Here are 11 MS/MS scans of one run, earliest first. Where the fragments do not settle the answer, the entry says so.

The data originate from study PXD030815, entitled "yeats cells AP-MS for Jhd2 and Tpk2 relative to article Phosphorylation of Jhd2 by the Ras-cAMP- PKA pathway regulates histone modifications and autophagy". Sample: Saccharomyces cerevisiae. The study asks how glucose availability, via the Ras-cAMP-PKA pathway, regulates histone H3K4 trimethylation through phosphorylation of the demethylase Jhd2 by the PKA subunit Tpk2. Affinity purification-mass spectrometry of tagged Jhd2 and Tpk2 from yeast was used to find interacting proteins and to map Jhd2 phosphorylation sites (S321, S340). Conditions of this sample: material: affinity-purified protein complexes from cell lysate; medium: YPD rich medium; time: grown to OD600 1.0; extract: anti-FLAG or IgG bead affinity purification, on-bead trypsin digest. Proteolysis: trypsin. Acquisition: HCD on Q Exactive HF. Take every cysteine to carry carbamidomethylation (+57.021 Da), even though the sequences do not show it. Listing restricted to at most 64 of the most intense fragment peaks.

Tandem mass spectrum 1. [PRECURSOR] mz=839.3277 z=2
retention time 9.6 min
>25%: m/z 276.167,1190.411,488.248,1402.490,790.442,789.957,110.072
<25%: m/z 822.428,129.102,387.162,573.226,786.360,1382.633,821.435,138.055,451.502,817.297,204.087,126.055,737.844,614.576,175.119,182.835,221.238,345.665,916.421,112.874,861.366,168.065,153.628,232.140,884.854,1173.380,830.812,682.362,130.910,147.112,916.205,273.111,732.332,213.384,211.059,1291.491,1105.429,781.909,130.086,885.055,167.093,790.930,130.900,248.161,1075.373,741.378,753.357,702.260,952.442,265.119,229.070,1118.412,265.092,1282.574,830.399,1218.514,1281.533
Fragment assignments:
| m/z | ion |
|---|---|
| 175.119 | y1 |
| 276.167 | y2 |
| 488.248 | y4 |
| 861.366 | y7 |
| 1105.429 | y9 |
| 1291.491 | y11 |
| 387.162 | b3 |
| 573.226 | b5 |
| 817.297 | b7 |
| 1075.373 | b9 |
| 1190.411 | b10 |
| 1402.490 | b12 |
| 1173.380 | b10-NH3 |
| 830.812 | parent-NH3^2 |
Candidate sequences: {"RDDADEDEEDPDTR": "99%"}

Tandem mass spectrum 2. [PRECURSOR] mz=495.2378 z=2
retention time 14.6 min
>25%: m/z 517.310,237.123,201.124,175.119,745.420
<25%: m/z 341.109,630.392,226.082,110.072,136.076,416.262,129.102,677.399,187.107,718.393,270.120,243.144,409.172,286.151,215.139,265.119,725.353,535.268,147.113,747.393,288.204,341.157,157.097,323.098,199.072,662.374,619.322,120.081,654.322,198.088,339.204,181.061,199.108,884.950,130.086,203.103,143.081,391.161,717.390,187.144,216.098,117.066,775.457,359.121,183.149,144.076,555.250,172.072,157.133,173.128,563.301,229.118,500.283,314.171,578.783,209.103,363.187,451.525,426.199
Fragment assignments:
| m/z | ion |
|---|---|
| 270.120 | y2 |
| 341.157 | y3 |
| 654.322 | y6 |
| 725.353 | y7 |
| 363.187 | y7^2 |
| 265.119 | b2 |
| 237.123 | a2 |
| 110.072 | H immonium |
| 136.076 | Y immonium |
Candidate sequences: {"TYAAEIAHN": "40%"}

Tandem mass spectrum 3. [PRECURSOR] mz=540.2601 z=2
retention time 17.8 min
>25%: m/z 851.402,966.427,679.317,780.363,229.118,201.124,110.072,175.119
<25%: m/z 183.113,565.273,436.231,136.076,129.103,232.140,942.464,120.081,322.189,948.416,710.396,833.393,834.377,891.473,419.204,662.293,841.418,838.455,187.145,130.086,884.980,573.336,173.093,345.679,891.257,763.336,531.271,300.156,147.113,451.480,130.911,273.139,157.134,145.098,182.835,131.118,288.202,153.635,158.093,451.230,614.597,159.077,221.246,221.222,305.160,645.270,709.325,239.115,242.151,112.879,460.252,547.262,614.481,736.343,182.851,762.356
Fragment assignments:
| m/z | ion |
|---|---|
| 175.119 | y1 |
| 322.189 | y2 |
| 436.231 | y3 |
| 565.273 | y4 |
| 679.317 | y5 |
| 780.363 | y6 |
| 851.402 | y7 |
| 966.427 | y8 |
| 229.118 | b2 |
| 300.156 | b3 |
| 158.093 | y1-NH3 |
| 305.160 | y2-NH3 |
| 419.204 | y3-NH3 |
| 547.262 | y4-H2O |
| 662.293 | y5-NH3 |
| 762.356 | y6-H2O |
| 763.336 | y6-NH3 |
| 833.393 | y7-H2O |
| 834.377 | y7-NH3 |
| 948.416 | y8-H2O |
| 201.124 | a2 |
| 145.098 | internal-AT-CO |
| 173.093 | internal-AT |
| 120.081 | F immonium |
Candidate sequences: {"LDATNENFR": "99%"}

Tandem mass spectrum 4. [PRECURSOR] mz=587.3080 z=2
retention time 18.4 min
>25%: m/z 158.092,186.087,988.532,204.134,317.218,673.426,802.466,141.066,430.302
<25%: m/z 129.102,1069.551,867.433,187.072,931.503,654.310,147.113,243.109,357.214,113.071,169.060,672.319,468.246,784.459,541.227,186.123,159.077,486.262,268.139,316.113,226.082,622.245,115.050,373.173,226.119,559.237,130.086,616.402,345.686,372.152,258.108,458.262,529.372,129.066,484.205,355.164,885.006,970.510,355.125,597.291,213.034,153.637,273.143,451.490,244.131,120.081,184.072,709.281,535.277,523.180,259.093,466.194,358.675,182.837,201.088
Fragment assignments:
| m/z | ion |
|---|---|
| 147.113 | y1 |
| 204.134 | y2 |
| 317.218 | y3 |
| 430.302 | y4 |
| 529.372 | y5 |
| 616.402 | y6 |
| 673.426 | y7 |
| 802.466 | y8 |
| 931.503 | y9 |
| 988.532 | y10 |
| 186.087 | b2 |
| 243.109 | b3 |
| 372.152 | b4 |
| 129.102 | y1-H2O |
| 130.086 | y1-NH3 |
| 186.123 | y2-H2O |
| 784.459 | y8-H2O |
| 169.060 | b2-NH3 |
| 226.082 | b3-NH3 |
| 355.125 | b4-NH3 |
| 158.092 | a2 |
| 129.066 | internal-AG |
| 159.077 | internal-GE-CO |
| 187.072 | internal-GE |
| 226.119 | internal-GSV-H2O |
| 244.131 | internal-GSV |
| 258.108 | internal-AGE |
| 259.093 | internal-EE |
| 316.113 | internal-GEE |
| 357.214 | internal-GSVI |
| 373.173 | internal-EGSV |
Candidate sequences: {"NAGEEGSVIIGK": "99%"}

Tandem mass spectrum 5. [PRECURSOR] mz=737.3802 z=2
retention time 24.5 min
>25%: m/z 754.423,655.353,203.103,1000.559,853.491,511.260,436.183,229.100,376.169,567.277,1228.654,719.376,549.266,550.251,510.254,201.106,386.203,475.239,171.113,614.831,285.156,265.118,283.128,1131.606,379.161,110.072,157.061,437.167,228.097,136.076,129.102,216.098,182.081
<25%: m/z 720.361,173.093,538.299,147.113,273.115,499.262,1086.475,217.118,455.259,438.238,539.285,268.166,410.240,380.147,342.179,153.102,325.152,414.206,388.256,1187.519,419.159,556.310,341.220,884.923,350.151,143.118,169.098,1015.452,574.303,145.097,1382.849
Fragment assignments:
| m/z | ion |
|---|---|
| 147.113 | y1 |
| 499.262 | y4 |
| 655.353 | y6 |
| 754.423 | y7 |
| 853.491 | y8 |
| 1000.559 | y9 |
| 1131.606 | y10 |
| 1228.654 | y11 |
| 614.831 | y11^2 |
| 129.102 | y1-H2O |
| 157.061 | b2-H2O |
| 228.097 | b3-H2O |
| 325.152 | b4-H2O |
| 376.169 | internal-PMF |
| 475.239 | internal-PMFV |
| 574.303 | internal-PMFVV |
| 110.072 | H immonium |
Candidate sequences: {"SSAPMFVVGVNHTK": "99%"}

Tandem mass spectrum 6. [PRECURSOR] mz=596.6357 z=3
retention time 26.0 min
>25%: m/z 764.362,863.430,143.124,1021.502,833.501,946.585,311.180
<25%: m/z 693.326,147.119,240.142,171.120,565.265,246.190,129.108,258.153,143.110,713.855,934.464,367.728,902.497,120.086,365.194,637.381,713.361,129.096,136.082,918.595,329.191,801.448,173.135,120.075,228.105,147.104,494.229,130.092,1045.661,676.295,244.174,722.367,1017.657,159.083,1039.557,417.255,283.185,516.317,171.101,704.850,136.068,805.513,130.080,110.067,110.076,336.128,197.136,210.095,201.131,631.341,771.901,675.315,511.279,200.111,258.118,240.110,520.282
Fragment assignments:
| m/z | ion |
|---|---|
| 516.317 | y5 |
| 631.341 | y6 |
| 801.448 | y8 |
| 902.497 | y9 |
| 1039.557 | y10 |
| 520.282 | y10^2 |
| 722.367 | y13^2 |
| 771.901 | y14^2 |
| 494.229 | b9^2 |
| 511.279 | y10-H2O^2 |
| 713.361 | y13-H2O^2 |
| 713.855 | y13-NH3^2 |
Candidate sequences: {"GSTVQEFHTGIDNGVVK": "90%"}

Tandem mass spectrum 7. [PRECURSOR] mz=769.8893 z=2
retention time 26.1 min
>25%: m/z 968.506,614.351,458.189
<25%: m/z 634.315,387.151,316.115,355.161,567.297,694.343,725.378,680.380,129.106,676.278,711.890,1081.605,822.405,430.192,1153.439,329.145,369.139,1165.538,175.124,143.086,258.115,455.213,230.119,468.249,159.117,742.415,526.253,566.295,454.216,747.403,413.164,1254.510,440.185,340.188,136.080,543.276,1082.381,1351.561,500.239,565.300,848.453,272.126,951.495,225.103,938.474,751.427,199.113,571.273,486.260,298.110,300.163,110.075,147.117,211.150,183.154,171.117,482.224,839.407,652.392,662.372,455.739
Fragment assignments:
| m/z | ion |
|---|---|
| 614.351 | y5 |
| 742.415 | y6 |
| 968.506 | y8 |
| 272.126 | b3 |
| 387.151 | b4 |
| 458.189 | b5 |
| 571.273 | b6 |
| 725.378 | y6-NH3 |
| 369.139 | b4-H2O |
| 430.192 | a5 |
| 543.276 | a6 |
| 316.115 | internal-AED |
| 340.188 | internal-IPE |
| 355.161 | internal-PEQ |
| 468.249 | internal-IPEQ |
| 565.300 | internal-PEQPL |
| 694.343 | internal-PEQPLE |
Candidate sequences: {"AAEDAIPEQPLEQK": "90%"}

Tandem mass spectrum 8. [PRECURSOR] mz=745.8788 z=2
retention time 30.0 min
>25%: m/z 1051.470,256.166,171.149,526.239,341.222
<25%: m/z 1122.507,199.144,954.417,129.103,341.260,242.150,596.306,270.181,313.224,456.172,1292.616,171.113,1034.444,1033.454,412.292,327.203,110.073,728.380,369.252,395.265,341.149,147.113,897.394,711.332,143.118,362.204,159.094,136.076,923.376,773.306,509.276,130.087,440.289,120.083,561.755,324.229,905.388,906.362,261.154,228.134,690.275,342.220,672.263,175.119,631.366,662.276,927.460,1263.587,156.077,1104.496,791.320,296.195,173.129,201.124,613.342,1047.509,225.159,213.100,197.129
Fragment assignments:
| m/z | ion |
|---|---|
| 147.113 | y1 |
| 261.154 | y2 |
| 362.204 | y3 |
| 509.276 | y4 |
| 596.306 | y5 |
| 711.332 | y6 |
| 897.394 | y8 |
| 954.417 | y9 |
| 1051.470 | y10 |
| 526.239 | y10^2 |
| 1122.507 | y11 |
| 561.755 | y11^2 |
| 1292.616 | y13 |
| 199.144 | b2 |
| 256.166 | b3 |
| 369.252 | b4 |
| 440.289 | b5 |
| 129.103 | y1-H2O |
| 130.087 | y1-NH3 |
| 1033.454 | y10-H2O |
| 1034.444 | y10-NH3 |
| 1104.496 | y11-H2O |
| 171.149 | a2 |
| 412.292 | a5 |
| 143.118 | internal-GL-CO |
| 171.113 | internal-GL |
| 242.150 | internal-GLA |
| 270.181 | internal-VGL |
| 341.149 | internal-PGGE |
| 456.172 | internal-PGGED |
| 120.083 | F immonium |
Candidate sequences: {"VVGLAPGGEDSFTNK": "99%"}

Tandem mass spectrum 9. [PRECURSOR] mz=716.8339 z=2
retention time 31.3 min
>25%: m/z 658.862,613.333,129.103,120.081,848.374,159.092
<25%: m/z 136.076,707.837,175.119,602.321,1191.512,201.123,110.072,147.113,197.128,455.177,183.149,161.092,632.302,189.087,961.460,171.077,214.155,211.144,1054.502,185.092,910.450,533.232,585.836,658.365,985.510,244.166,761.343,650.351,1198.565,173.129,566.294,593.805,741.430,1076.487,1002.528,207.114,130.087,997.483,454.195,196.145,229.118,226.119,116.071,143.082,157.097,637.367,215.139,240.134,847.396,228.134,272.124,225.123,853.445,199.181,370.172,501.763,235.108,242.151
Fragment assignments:
| m/z | ion |
|---|---|
| 175.119 | y1 |
| 533.232 | y4 |
| 632.302 | y5 |
| 761.343 | y6 |
| 848.374 | y7 |
| 961.460 | y8 |
| 1076.487 | y9 |
| 1191.512 | y10 |
| 242.151 | b2 |
| 225.123 | b2-NH3 |
| 454.195 | b4-H2O |
| 455.177 | b4-NH3 |
| 214.155 | a2 |
Candidate sequences: {"QLDDLSEVENDR": "99%"}

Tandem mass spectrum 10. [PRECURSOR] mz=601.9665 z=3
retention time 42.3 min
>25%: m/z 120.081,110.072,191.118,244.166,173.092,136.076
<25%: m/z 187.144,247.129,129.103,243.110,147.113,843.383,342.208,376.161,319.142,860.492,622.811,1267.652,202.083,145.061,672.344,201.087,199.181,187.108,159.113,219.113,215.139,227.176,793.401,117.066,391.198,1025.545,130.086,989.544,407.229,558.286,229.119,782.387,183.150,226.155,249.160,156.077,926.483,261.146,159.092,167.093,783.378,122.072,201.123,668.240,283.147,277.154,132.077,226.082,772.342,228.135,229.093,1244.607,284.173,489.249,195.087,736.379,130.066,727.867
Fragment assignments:
| m/z | ion |
|---|---|
| 319.142 | y2 |
| 376.161 | y3 |
| 489.249 | y4 |
| 558.286 | y9^2 |
| 1244.607 | y10 |
| 622.811 | y10^2 |
| 672.344 | y11^2 |
| 736.379 | y12^2 |
| 793.401 | y13^2 |
| 219.113 | b2 |
| 727.867 | y12-NH3^2 |
| 191.118 | a2 |
| 110.072 | H immonium |
| 120.081 | F immonium |
| 136.076 | Y immonium |
Candidate sequences: {"AFNQVEIRPEMLGHY": "99%"}

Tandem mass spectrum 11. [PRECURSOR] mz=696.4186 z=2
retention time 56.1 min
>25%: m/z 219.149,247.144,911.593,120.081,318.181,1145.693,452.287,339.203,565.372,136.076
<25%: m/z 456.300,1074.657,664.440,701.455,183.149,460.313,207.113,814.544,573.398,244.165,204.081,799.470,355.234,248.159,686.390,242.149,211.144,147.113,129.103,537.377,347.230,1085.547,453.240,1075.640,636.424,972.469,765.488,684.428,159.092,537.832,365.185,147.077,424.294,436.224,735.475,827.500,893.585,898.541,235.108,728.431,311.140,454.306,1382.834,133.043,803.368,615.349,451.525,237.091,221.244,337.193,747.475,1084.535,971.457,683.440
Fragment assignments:
| m/z | ion |
|---|---|
| 147.113 | y1 |
| 248.159 | y2 |
| 347.230 | y3 |
| 460.313 | y4 |
| 573.398 | y5 |
| 701.455 | y6 |
| 814.544 | y7 |
| 911.593 | y8 |
| 456.300 | y8^2 |
| 1074.657 | y9 |
| 537.832 | y9^2 |
| 1145.693 | y10 |
| 247.144 | b2 |
| 318.181 | b3 |
| 129.103 | y1-H2O |
| 683.440 | y6-H2O |
| 684.428 | y6-NH3 |
| 893.585 | y8-H2O |
| 219.149 | a2 |
| 183.149 | internal-PI-CO |
| 207.113 | internal-AY-CO |
| 211.144 | internal-PI |
| 235.108 | internal-AY |
| 242.149 | internal-IQ |
| 339.203 | internal-PIQ |
| 355.234 | internal-IQL |
| 452.287 | internal-PIQL |
| 454.306 | internal-QLLV |
| 565.372 | internal-PIQLL |
| 664.440 | internal-PIQLLV |
| 120.081 | F immonium |
| 136.076 | Y immonium |
Candidate sequences: {"FVAYPIQLLVTK": "99%"}